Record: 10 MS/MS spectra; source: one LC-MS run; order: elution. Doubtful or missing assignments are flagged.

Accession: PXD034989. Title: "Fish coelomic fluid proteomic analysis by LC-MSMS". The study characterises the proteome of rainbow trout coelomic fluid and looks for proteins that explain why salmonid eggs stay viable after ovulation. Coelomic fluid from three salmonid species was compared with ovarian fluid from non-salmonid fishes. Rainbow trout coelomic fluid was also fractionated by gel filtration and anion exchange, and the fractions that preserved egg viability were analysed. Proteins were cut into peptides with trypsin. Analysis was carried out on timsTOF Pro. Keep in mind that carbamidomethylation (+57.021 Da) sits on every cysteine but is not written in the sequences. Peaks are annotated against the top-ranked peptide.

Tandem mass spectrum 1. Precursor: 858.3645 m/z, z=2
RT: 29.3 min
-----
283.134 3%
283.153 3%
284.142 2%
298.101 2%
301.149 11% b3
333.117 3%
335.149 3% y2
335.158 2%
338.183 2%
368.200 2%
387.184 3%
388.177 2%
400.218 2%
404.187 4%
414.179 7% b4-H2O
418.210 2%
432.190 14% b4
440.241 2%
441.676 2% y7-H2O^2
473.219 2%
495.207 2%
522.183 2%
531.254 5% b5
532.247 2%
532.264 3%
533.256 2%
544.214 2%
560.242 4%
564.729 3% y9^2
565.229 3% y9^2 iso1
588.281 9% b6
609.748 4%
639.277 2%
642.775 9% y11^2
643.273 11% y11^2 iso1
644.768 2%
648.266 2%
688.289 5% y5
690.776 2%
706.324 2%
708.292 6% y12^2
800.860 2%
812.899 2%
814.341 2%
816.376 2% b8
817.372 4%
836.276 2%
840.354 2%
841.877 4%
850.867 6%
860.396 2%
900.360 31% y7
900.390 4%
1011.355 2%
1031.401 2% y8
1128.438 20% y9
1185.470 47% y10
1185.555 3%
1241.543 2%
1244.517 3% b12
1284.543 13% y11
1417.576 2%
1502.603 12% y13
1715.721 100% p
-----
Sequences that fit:
1) VNSMVGPMPDESHCR: secure
PTMs: only the fixed ones; Backbone bonds with an ion: 10 of 14; Stretches of unproven order: V1-N2, P9-D10, E11-S12, C14-R15

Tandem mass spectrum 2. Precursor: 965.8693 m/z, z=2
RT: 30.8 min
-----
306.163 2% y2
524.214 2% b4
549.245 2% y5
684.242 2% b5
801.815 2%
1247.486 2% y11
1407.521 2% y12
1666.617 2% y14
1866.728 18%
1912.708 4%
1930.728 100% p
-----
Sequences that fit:
1) YTCVCPDHM(ox)AMGADMR: uncertain
2) YTCVCPDHMAM(ox)GADMR: uncertain

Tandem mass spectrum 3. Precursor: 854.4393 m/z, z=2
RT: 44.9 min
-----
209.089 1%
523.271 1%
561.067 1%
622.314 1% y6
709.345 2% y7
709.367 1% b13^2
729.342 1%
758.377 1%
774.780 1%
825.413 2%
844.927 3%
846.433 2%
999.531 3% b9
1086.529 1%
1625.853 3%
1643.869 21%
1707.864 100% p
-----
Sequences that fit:
1) RPTLALM(ox)AESPSFSGK: uncertain

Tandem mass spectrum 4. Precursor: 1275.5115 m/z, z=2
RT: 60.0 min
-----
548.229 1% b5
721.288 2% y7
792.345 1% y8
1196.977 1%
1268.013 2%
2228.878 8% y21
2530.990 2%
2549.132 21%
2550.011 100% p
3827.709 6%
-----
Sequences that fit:
1) ASYPELTSDM(ox)LCAGDMAGGNDACK: outside chance
2) ASYPELTSDMLCAGDM(ox)AGGNDACK: outside chance

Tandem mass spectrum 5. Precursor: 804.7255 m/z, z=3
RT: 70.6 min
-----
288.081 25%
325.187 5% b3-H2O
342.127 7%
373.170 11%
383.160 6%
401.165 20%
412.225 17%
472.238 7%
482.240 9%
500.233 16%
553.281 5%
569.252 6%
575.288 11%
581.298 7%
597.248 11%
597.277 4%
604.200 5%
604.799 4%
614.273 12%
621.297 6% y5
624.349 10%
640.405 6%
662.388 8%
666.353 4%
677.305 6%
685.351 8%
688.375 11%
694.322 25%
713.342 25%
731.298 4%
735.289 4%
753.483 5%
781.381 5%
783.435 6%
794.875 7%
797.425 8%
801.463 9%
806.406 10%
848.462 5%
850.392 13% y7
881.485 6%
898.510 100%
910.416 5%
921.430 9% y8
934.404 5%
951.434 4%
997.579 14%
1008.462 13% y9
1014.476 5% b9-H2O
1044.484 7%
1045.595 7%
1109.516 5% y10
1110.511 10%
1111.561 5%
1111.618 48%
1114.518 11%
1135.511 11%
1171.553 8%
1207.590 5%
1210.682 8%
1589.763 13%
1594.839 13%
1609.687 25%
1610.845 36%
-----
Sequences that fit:
1) LTQLINDM(ox)SASITSATQDMVEK: uncertain

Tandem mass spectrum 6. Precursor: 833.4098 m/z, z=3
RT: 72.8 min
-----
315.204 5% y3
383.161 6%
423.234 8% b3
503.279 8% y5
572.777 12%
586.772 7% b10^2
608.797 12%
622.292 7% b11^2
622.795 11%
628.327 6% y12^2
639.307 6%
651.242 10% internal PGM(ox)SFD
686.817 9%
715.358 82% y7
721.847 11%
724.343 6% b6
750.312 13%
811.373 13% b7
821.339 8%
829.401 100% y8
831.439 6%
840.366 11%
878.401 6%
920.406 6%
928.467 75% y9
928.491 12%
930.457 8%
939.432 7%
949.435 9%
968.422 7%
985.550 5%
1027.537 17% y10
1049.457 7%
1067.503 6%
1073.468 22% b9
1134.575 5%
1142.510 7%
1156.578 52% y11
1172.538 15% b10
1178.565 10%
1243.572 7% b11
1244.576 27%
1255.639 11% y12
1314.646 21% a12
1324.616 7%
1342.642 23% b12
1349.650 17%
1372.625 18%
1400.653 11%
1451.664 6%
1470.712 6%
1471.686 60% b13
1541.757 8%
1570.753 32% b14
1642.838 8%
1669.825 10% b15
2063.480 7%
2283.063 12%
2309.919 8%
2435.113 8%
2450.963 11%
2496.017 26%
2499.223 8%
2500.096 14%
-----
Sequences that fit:
1) FFKPGM(ox)SFDVAVEVVNPDSTPAK: secure
PTMs: oxidation on M6; Backbone bonds with an ion: 13 of 22; Stretches of unproven order: F1-K3, P4-M6, F8-D9, P17-D18, S19-T20, P21-K23

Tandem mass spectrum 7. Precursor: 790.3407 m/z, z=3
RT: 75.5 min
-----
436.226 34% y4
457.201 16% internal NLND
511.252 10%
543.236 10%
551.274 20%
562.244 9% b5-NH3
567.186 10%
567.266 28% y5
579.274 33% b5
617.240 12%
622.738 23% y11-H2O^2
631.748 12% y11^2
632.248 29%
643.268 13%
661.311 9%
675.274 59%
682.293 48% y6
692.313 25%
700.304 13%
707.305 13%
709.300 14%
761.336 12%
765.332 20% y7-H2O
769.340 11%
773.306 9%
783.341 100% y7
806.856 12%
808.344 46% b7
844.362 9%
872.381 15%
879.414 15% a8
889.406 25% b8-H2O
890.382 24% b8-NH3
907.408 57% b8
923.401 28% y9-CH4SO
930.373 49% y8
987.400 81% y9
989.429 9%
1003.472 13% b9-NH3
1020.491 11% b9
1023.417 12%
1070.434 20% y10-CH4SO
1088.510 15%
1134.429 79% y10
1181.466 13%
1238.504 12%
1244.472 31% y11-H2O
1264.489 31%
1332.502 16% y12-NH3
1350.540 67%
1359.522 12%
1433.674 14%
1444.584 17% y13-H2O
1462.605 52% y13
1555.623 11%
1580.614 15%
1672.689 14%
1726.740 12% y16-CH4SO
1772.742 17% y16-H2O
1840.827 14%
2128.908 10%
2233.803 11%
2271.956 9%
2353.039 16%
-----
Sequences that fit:
1) TSYNLNDVLSQM(ox)GM(ox)TDMFGGR: secure
PTMs: oxidation on M12 and oxidation on M14; Backbone bonds with an ion: 12 of 20; Stretches of unproven order: T1-L5, N6-D7, F18-R21

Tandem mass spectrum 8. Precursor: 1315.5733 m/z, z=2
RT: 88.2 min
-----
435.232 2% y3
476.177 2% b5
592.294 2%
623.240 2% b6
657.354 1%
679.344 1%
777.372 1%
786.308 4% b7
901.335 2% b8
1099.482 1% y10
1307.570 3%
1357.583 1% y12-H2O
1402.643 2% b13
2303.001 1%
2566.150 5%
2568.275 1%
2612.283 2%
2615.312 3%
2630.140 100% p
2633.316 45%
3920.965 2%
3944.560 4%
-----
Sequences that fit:
1) DGM(ox)GVFYDAGLLFESNM(ox)ASGTPYR: probable
PTMs: oxidation on M3 and oxidation on M17; Backbone bonds with an ion: 7 of 23; Stretches of unproven order: D1-V5, A9-F13, S15-T21, P22-R24

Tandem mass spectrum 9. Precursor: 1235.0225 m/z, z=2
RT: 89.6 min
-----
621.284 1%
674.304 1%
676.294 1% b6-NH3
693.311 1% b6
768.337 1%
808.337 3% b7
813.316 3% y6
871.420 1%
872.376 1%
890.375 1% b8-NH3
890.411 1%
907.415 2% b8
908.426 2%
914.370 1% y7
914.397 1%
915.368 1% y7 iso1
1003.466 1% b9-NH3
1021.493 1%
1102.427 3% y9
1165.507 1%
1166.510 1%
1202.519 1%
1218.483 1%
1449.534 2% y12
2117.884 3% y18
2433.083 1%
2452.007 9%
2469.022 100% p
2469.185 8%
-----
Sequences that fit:
1) TSYNLNDVLSEMGMTNM(ox)FDDR: probable
PTMs: oxidation on M17; Backbone bonds with an ion: 8 of 20; Stretches of unproven order: T1-Y3, N4-N6, S10-M12, G13-M14, N16-R21

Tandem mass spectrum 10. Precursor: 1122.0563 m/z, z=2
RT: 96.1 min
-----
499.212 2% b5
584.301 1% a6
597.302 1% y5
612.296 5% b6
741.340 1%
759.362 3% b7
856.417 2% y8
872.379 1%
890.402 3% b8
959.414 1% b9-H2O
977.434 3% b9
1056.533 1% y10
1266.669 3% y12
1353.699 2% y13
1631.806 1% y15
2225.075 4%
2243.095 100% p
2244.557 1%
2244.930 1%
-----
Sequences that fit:
1) TPDANIFMSPISISTAFAMTK: probable
PTMs: none; Backbone bonds with an ion: 8 of 20; Stretches of unproven order: T1-N5, P10-I11, S12-I13, S14-A16, F17-K21